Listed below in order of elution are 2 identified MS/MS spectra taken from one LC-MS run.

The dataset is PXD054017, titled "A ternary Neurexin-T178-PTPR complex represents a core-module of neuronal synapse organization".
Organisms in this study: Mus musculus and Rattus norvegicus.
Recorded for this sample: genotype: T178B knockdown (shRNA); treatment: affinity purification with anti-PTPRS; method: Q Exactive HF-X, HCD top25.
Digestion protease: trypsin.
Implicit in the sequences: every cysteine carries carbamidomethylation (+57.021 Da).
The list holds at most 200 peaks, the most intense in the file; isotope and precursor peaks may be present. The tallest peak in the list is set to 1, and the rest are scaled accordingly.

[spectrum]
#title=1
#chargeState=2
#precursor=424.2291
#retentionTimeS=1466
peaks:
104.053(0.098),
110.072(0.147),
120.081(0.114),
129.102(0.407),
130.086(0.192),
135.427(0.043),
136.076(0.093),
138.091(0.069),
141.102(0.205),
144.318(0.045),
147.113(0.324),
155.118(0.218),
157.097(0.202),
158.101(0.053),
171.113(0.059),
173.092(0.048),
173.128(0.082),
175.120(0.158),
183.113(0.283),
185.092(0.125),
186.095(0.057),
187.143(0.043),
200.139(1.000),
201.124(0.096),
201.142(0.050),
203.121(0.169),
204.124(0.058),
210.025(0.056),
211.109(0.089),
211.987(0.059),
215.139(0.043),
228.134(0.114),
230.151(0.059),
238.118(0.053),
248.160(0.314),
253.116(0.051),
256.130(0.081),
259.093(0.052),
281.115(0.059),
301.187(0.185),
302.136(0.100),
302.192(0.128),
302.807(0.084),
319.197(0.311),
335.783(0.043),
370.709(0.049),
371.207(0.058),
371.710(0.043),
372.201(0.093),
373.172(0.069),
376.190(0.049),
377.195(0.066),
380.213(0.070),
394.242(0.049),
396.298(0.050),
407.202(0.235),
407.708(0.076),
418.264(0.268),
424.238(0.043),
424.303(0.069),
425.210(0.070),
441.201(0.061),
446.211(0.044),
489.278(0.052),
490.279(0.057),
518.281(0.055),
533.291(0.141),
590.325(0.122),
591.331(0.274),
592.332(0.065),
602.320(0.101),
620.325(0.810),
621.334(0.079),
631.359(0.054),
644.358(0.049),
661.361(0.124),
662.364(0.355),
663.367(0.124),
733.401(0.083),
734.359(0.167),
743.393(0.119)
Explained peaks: y1 +K = 147.113; y2 +T = 248.160; y3 +A = 319.197; y4 +V = 418.264; y5 +D = 533.291; y6 +S = 620.325; y7 +L = 733.401; b2 +NL = 228.134; y1-H2O = 129.102; y1-NH3 = 130.086; y2-H2O = 230.151; y3-H2O = 301.187; y4-NH3++ = 201.124; y6-H2O = 602.320; b2-NH3 = 211.109; a2 = 200.139; internal-VA = 171.113; internal-AT = 173.092; internal-SDV = 302.136; internal-SDVA = 373.172; a2 isotope = 201.142
Rank 1: NLSDVATK
Confidence: 99%

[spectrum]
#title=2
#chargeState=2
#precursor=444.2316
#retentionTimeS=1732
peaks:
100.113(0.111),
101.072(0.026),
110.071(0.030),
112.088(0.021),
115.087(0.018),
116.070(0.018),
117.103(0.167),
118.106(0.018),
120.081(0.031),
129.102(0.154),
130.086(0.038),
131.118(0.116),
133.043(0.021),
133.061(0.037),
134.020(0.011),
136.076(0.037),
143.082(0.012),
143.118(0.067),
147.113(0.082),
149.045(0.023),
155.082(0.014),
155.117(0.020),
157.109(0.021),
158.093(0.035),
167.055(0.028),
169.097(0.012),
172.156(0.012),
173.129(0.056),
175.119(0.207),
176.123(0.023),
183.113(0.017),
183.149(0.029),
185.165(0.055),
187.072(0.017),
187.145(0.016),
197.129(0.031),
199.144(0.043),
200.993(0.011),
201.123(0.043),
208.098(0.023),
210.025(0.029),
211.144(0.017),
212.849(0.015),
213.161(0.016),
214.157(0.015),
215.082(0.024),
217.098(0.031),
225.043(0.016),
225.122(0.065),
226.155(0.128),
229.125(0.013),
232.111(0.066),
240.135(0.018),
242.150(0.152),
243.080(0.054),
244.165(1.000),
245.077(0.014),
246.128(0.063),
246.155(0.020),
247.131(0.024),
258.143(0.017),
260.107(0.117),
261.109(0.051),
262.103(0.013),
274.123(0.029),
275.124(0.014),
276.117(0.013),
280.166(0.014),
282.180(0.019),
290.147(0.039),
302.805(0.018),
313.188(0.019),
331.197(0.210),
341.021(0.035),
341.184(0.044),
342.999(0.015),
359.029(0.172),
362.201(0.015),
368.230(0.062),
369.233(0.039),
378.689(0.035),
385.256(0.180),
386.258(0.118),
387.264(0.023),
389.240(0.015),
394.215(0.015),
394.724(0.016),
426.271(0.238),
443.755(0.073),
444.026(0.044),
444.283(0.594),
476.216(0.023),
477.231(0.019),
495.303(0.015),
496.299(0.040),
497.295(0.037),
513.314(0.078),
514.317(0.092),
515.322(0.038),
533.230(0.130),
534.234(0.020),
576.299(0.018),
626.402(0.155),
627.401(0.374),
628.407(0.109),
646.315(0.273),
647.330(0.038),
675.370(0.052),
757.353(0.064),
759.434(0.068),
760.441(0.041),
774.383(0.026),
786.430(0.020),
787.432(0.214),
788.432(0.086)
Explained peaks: y1 +R = 175.119; y2 +D = 290.147; y5 +GGE = 533.230; y6 +L = 646.315; b2 +LQ = 242.150; y1-H2O = 157.109; y1-NH3 = 158.093; y7-NH3 = 757.353; y7-H2O++ = 378.689; b2-NH3 = 225.122; a2 = 214.157; immonium Q = 101.072; immonium R-NH3 = 112.088; y1 isotope = 176.123; y5 isotope = 534.234
Rank 1: LQLGGEDR
Confidence: 90%
Probable second peptide in the scan: VCLQPIR/2 at m/z 443.25, with b2 = 260.107; y3 = 385.256; y4 = 513.314; y5 = 626.402; y6 = 786.430